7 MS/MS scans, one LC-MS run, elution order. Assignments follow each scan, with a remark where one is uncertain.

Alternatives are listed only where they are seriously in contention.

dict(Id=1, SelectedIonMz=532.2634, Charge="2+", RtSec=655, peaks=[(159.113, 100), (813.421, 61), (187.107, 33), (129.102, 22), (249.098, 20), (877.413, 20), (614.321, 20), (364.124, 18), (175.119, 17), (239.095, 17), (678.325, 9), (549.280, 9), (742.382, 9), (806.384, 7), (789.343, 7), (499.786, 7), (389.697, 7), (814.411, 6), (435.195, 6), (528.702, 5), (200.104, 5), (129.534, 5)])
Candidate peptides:
  SVAQEM(ox)NIR [0.95]
Annotated peaks: a2 at 159.11, y7-CH4SO at 813.42, b2 at 187.11, y7 at 877.41, y5-CH4SO at 614.32, y1 at 175.12, y5 at 678.33, y4 at 549.28, y6-CH4SO at 742.38, y6 at 806.38, int(AQ) at 200.10

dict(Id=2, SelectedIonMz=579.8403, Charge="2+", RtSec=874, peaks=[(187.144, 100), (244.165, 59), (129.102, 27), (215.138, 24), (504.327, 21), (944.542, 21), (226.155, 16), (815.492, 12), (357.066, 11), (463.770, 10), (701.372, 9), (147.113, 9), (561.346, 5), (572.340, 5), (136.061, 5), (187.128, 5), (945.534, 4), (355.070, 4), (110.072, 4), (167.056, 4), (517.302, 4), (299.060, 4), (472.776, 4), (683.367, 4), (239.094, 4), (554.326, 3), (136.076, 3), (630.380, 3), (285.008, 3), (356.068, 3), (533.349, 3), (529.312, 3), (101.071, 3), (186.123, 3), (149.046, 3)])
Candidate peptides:
  TIEGKLSSVPK [0.98]
Annotated peaks: a2 at 187.14, y2 at 244.17, y1-H2O at 129.10, b2 at 215.14, y9 at 944.54, y2-H2O at 226.16, y8 at 815.49, y9-H2O(2+) at 463.77, y1 at 147.11, y5 at 517.30, y9(2+) at 472.78, y6 at 630.38, y10(2+) at 529.31, int(GK) at 186.12

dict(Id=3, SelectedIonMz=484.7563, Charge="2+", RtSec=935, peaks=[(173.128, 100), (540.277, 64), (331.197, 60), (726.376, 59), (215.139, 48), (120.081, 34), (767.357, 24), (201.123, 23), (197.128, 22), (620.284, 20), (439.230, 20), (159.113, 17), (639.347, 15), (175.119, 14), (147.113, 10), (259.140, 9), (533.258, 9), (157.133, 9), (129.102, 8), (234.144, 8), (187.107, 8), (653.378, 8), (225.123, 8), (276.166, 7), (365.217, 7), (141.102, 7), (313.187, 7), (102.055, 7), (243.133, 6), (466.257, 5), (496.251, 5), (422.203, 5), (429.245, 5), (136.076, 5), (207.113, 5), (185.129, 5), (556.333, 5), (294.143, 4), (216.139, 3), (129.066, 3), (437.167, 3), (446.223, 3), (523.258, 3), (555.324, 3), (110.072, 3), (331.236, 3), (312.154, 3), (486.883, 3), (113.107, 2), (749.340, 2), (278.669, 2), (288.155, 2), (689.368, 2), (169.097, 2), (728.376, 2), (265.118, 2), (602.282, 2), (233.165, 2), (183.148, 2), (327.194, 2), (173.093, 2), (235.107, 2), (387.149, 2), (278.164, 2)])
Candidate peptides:
  ELSVTYTR [0.98]
Annotated peaks: y4 at 540.28, y6 at 726.38, a2 at 215.14, y3 at 439.23, y5 at 639.35, y1 at 175.12, y2-NH3 at 259.14, b2-H2O at 225.12, y2 at 276.17, a1 at 102.06, b2 at 243.13, y3-NH3 at 422.20, imm(Y) at 136.08, b3-H2O at 312.15, int(SVT) at 288.16

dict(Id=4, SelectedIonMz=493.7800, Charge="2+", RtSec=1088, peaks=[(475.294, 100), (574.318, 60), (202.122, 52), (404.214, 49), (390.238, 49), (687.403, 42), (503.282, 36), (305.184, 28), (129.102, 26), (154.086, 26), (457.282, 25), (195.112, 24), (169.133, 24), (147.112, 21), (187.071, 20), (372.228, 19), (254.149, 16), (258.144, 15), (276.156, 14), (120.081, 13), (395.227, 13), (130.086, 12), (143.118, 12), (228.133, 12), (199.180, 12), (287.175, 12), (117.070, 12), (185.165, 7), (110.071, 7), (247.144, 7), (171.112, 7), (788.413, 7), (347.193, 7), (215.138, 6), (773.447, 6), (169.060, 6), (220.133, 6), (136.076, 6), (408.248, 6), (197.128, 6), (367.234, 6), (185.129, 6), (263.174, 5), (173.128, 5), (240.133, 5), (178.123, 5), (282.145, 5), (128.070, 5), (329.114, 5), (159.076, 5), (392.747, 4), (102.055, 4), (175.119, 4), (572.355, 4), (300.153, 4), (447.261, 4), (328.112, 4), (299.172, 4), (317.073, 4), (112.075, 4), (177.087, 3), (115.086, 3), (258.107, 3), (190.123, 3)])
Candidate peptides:
  EGIIAVGAEK [0.99]
Annotated peaks: y6 at 574.32, y4 at 404.21, y7 at 687.40, y5 at 503.28, y1-H2O at 129.10, y1 at 147.11, b2 at 187.07, y2-H2O at 258.14, y2 at 276.16, b4-H2O at 395.23, y1-NH3 at 130.09, int(AVG) at 228.13, y3 at 347.19, b2-H2O at 169.06, b3-H2O at 282.15, a2 at 159.08, a1 at 102.06, b3 at 300.15, int(AVGA) at 299.17, int(GAE) at 258.11

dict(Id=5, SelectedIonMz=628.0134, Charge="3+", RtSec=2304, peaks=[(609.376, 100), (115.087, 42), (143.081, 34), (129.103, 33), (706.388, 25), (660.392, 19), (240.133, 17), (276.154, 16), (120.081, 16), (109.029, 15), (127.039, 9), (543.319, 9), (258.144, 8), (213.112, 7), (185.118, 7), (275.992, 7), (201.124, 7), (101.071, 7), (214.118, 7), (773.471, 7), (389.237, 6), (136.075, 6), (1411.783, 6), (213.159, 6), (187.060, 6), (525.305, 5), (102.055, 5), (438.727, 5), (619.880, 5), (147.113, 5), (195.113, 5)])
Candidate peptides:
  AAAEKPPTQSQISALIEK [0.90]
Annotated peaks: a2 at 115.09, b2 at 143.08, y1-H2O at 129.10, y13(2+) at 706.39, y6 at 660.39, y2 at 276.15, y2-H2O at 258.14, imm(Q) at 101.07, b3 at 214.12, y7 at 773.47, y3 at 389.24, y13 at 1411.78, imm(E) at 102.06, b9-H2O(2+) at 438.73, y1 at 147.11

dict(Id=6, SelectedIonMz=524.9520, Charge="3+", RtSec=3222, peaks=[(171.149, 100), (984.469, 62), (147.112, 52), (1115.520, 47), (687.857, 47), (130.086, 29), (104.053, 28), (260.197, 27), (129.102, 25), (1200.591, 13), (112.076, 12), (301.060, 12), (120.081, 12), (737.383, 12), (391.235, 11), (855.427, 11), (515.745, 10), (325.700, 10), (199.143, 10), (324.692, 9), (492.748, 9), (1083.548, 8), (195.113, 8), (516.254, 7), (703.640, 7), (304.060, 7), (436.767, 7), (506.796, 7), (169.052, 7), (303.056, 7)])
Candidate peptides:
  VVGGNVRELEEMIK [0.90]
Annotated peaks: a2 at 171.15, y1 at 147.11, y12(2+) at 687.86, y1-NH3 at 130.09, imm(M) at 104.05, y2 at 260.20, y1-H2O at 129.10, y13(2+) at 737.38, y3 at 391.24, b2 at 199.14

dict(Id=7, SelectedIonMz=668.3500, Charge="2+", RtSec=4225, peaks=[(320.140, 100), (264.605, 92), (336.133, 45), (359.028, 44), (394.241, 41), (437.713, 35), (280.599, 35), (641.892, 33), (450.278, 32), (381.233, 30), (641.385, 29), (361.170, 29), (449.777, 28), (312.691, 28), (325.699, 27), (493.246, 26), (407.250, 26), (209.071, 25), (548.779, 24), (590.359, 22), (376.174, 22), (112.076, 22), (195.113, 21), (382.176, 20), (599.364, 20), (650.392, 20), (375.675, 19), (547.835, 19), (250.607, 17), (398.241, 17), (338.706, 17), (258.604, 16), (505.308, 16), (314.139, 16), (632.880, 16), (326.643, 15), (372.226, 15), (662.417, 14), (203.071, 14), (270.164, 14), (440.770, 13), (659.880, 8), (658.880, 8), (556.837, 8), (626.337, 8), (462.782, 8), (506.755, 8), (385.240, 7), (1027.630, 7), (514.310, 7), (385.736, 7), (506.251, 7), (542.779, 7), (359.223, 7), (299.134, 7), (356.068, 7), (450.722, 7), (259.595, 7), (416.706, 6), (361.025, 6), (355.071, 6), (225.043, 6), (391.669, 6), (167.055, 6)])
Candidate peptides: none found

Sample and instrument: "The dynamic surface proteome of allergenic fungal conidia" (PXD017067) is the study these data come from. Peptides were generated by digestion with trypsin. Mass spectrometer used: Q Exactive.